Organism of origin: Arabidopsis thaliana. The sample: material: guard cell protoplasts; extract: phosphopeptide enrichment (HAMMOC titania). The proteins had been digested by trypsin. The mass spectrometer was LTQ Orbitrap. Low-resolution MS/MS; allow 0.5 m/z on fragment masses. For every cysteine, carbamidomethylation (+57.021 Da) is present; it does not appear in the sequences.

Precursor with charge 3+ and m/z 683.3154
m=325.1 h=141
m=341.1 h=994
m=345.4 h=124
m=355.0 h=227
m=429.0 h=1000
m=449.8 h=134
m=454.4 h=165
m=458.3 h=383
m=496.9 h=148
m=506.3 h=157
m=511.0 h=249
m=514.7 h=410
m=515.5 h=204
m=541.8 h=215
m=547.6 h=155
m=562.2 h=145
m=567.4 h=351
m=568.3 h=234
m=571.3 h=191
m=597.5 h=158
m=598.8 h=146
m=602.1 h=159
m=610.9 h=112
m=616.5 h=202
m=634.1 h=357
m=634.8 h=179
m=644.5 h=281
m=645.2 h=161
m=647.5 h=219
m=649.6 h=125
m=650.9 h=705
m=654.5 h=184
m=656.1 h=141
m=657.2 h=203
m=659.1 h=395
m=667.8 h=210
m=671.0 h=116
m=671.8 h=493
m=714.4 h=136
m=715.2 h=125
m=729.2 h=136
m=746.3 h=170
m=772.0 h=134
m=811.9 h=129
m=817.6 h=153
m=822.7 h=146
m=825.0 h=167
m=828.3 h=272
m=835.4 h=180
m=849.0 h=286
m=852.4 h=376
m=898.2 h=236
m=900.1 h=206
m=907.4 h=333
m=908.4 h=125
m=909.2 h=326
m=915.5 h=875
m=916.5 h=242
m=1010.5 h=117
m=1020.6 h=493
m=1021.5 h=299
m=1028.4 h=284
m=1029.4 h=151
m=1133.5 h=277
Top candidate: AYEKTDQAILSNS(ph)SDLGR, likely / AYEKTDQAILSNSS(ph)DLGR, unlikely
Ion assignments, taking the likeliest candidate: 345.4 is y3 | 454.4 is b8^2+ | 458.3 is y8^2+ | 511.0 is b9^2+ | 514.7 is y9^2+ | 567.4 is b10^2+ | 571.3 is y10^2+ | 610.9 is b11^2+ | 650.9 is prec-98^3+ | 667.8 is b12^2+ | 671.0 is y12^2+ | 714.4 is y6 | 828.3 is y7 | 852.4 is b15^2+ | 907.4 is b8 or y16^2+ | 909.2 is b16^2+ | 915.5 is y8 | 916.5 is y8 isotope | 1020.6 is b9 | 1021.5 is b9 isotope | 1028.4 is y9 | 1029.4 is y9 isotope | 1133.5 is b10